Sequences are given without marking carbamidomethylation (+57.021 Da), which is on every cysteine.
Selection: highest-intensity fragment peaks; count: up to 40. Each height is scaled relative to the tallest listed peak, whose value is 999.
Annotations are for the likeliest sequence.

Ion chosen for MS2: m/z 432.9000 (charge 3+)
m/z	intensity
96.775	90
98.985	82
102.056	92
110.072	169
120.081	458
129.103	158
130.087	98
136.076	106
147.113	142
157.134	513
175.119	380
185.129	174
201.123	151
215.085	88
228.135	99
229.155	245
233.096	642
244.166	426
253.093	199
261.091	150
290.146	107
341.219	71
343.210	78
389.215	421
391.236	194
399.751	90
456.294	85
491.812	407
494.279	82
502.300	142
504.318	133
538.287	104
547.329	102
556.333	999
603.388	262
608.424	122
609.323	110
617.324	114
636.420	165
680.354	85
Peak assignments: 175.119 -> y1+ | 290.146 -> y2+ | 389.215 -> y3+ | 502.300 -> y4+ | 617.324 -> y5+ | 538.287 -> b5+ | 609.323 -> b6+ | 680.354 -> b7+ | 102.056 -> immonium E
Likeliest peptide: TPPELAADIVDR - firm
Modified residues: none; Theoretical neutral mass: 1295.6721 Da; Bonds covered: 7 of 11; Neutral mass: 1295.678 Da; Residues the ladder does not order: T1-L5

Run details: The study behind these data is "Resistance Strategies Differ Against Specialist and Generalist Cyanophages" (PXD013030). Experimental condition: organism: Synechococcus; treatment: cyanophage infection. Protease: trypsin. Instrument = Q Exactive; fragmentation = HCD.